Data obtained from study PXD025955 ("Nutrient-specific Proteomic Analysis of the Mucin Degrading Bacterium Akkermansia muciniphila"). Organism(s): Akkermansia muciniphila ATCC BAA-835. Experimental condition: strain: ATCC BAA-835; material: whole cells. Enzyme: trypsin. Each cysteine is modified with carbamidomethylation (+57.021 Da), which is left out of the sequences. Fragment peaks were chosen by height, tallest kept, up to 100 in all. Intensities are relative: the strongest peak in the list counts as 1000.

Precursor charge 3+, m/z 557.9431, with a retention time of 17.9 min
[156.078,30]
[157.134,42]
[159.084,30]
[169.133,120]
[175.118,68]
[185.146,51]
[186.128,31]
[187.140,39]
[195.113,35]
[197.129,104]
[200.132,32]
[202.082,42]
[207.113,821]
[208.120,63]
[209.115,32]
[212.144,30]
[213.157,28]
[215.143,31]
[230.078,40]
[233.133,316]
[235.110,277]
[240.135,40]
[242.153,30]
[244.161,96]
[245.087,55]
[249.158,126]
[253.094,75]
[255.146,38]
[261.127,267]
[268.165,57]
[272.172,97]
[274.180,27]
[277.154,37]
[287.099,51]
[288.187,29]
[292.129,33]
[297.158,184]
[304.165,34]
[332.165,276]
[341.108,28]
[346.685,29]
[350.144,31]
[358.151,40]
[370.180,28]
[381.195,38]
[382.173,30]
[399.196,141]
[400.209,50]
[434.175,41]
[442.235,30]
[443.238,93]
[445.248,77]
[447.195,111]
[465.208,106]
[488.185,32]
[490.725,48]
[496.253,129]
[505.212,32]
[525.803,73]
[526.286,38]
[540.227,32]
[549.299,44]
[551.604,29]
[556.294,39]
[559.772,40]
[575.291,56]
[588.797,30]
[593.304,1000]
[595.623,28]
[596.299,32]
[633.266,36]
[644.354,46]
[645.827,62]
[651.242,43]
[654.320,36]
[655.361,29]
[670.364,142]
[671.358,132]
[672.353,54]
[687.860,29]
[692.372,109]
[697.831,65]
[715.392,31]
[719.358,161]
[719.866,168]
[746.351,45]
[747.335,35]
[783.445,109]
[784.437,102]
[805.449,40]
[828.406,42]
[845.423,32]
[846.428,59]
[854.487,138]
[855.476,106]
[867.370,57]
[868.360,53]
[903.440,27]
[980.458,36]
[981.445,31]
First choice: AYFNDGAQLVPPHDK 0.99
Modified residues: none | Calculated monoisotopic mass: 1670.8053 Da | Precursor mass error: +1.3 ppm | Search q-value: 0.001 | Residues the ladder does not order: A1-Y2, D5-Q8, H13-K15
Explained peaks: 593.30 = y5 | 207.11 = a2 | 235.11 = b2 | 297.16 = y5++ | 719.87 = y13++ iso1 | 719.36 = y13++ | 399.20 = y3 | 496.25 = y4 | 692.37 = y6 | 645.83 = y12++ | 867.37 = b8 | 575.29 = y5-H2O | 287.10 = internal NDG | 651.24 = b6-NH3 | 805.45 = y7 | 381.20 = y3-H2O | 980.46 = b9 | 350.14 = internal PHD | 382.17 = b3 | 588.80 = y11++ | 346.69 = y6++